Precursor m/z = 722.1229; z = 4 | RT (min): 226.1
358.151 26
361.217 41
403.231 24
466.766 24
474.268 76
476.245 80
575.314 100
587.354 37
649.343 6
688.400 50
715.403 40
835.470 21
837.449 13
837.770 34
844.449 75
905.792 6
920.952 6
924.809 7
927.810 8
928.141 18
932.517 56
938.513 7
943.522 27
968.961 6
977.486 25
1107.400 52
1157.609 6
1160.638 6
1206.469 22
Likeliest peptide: NGWQSTHTVVEVLHHDLPFLVDSVR
Confidence: 90%
Modified residues: none | Chemical formula: C130H197N37O38 | Precursor mass error: +0.2 ppm | Cleavages seen: 10 of 24 | From protein: NAD-specific glutamate dehydrogenase (gdhB, Q88L55) | Residues: 87-111 | Taxon: Pseudomonas putida | Measured neutral mass: 2884.462 Da | Order taken from the database: N1-W3, Q4-H14, S23-R25
Ions assigned:
| m/z | ion |
|---|---|
| 575.314 | y5 |
| 476.245 | y4 |
| 932.517 | y8 |
| 688.400 | y6 |
| 361.217 | y3 |
| 358.151 | b3 |
| 977.486 | b17 2+ |
| 466.766 | y8 2+ |
| 835.470 | y7 |
| 968.961 | b17-NH3 2+ |
| 1160.638 | y10 |
| 920.952 | b16 2+ |
| 649.343 | y11 2+ |

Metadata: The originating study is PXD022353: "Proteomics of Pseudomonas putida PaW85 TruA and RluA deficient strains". The sample comes from Pseudomonas putida KT2440. Experimental condition: strain: PaW85 (KT2440 isogenic); material: whole cells; genotype: rluA deletion; medium: M9 glucose + casamino acids; time: mid-log phase. Digest: trypsin. Note that the instrument was LTQ Orbitrap XL.